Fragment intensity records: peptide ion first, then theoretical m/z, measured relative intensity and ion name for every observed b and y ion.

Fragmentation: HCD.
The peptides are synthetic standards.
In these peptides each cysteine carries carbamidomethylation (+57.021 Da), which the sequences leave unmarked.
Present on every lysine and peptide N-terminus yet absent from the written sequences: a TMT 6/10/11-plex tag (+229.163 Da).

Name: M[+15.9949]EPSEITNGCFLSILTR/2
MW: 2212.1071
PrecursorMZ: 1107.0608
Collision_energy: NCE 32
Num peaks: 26
175.119 450 y(1)
276.167 70 y(2)
377.206 190 b(1)
389.251 110 y(3)
502.335 60 y(4)
506.248 270 b(2)
589.367 120 y(5)
603.301 30 b(3)
690.333 20 b(4)
702.451 70 y(6)
819.376 110 b(5)
849.519 80 y(7)
854.440 20 y(15)++
932.460 130 b(6)
1009.550 50 y(8)
1033.507 70 b(7)
1066.571 999 y(9)
1147.550 50 b(8)
1180.614 160 y(10)
1281.662 280 y(11)
1364.602 20 b(10)
1394.746 180 y(12)
1523.789 70 y(13)
1610.821 70 y(14)
1707.873 629 y(15)
1836.916 100 y(16)

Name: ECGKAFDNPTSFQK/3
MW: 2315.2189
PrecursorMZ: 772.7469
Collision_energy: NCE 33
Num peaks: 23
359.213 100 b(1)
376.276 220 y(1)
467.265 70 b(4)++
468.771 70 y(6)++
502.784 90 b(5)++
504.334 140 y(2)
519.243 30 b(2)
576.318 90 b(6)++
633.831 999 b(7)++
651.403 100 y(3)
690.853 330 b(8)++
738.435 130 y(4)
789.903 60 b(10)++
833.419 30 b(11)++
839.482 50 y(5)
906.953 10 b(12)++
936.535 110 y(6)
970.982 20 b(13)++
979.514 30 y(13)++
1050.578 120 y(7)
1165.605 20 y(8)
1266.655 20 b(7)
1380.698 10 b(8)

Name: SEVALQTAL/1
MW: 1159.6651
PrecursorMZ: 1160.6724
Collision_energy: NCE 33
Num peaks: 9
317.202 80 b(1)
432.245 10 y(4)
446.245 460 b(2)
545.313 579 b(3)
616.350 999 b(4)
729.434 629 b(5)
857.493 500 b(6)
958.541 220 b(7)
1029.578 130 b(8)

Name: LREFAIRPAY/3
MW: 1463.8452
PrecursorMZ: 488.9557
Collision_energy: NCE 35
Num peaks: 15
182.081 918 y(1)
250.181 459 b(2)++
253.118 135 y(2)
314.703 270 b(3)++
343.254 405 b(1)
350.171 540 y(3)
388.237 243 b(4)++
423.755 999 b(5)++
480.297 486 b(6)++
506.272 378 y(4)
619.356 783 y(5)
690.393 891 y(6)
837.462 378 y(7)
846.503 108 b(5)
966.504 216 y(8)

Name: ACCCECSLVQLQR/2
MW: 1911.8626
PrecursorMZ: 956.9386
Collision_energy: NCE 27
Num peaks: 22
175.119 999 y(1)
301.207 949 b(1)
303.178 390 y(2)
416.262 440 y(3)
461.238 549 b(2)
544.320 659 y(4)
621.269 210 b(3)
643.389 360 y(5)
756.473 130 y(6)
781.299 220 b(4)
806.839 160 y(12)++
843.505 240 y(7)
910.342 539 b(5)
1070.373 210 b(6)
1132.578 160 y(9)
1157.405 300 b(7)
1270.489 360 b(8)
1292.609 160 y(10)
1369.557 559 b(9)
1452.639 220 y(11)
1497.616 320 b(10)
1612.670 350 y(12)

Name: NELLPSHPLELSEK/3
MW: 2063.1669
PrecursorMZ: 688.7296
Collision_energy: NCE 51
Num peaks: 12
344.213 240 b(1)
376.276 120 y(1)
473.256 999 b(2)
505.318 50 y(2)
586.340 649 b(3)
592.350 110 y(3)
699.424 270 b(4)
705.434 50 y(4)
796.477 20 b(5)
834.477 20 y(5)
883.509 30 b(6)
947.561 10 y(6)

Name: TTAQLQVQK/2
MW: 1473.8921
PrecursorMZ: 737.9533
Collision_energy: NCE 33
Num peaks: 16
331.218 699 b(1)
376.276 999 y(1)
432.266 500 b(2)
503.303 549 b(3)
504.334 949 y(2)
603.403 719 y(3)
631.361 969 b(4)
731.461 749 y(4)
744.445 729 b(5)
844.545 529 y(5)
872.504 619 b(6)
971.572 400 b(7)
972.604 390 y(6)
1043.641 240 y(7)
1099.631 240 b(8)
1144.689 290 y(8)

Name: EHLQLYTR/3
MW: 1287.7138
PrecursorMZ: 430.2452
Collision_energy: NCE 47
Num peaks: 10
175.119 260 y(1)
248.639 60 b(2)++
276.167 100 y(2)
359.213 999 b(1)
369.211 10 b(4)++
439.230 110 y(3)
496.272 410 b(2)
552.314 80 y(4)
609.356 30 b(3)
680.373 30 y(5)

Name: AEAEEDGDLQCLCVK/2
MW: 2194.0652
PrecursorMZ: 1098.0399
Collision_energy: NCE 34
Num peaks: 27
301.207 320 b(1)
376.276 949 y(1)
430.250 559 b(2)
475.344 350 y(2)
501.287 280 b(3)
630.330 400 b(4)
635.375 589 y(3)
748.459 250 y(4)
759.372 310 b(5)
874.399 999 b(6)
908.490 420 y(5)
931.421 80 b(7)
1036.548 190 y(6)
1046.448 889 b(8)
1149.632 509 y(7)
1159.532 230 b(9)
1264.659 60 y(8)
1287.590 260 b(10)
1321.681 569 y(9)
1436.708 110 y(10)
1447.621 110 b(11)
1560.705 60 b(12)
1565.750 90 y(11)
1694.793 40 y(12)
1720.736 50 b(13)
1765.830 40 y(13)
1819.804 20 b(14)

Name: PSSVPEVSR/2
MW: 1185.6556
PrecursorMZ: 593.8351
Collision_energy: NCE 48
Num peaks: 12
175.119 999 y(1)
262.151 120 y(2)
361.219 310 y(3)
414.255 170 b(2)
501.287 649 b(3)
587.315 280 y(5)
600.355 519 b(4)
686.383 30 y(6)
697.408 30 b(5)
773.415 50 y(7)
826.451 160 b(6)
860.447 50 y(8)

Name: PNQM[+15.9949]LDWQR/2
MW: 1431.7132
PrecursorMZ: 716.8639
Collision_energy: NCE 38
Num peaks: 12
175.119 440 y(1)
303.178 50 y(2)
359.188 10 y(5)++
441.266 120 b(2)
489.257 999 y(3)
569.324 160 b(3)
604.284 30 y(4)
716.360 30 b(4)
717.368 380 y(5)
829.444 10 b(5)
944.471 70 b(6)
1130.550 20 b(7)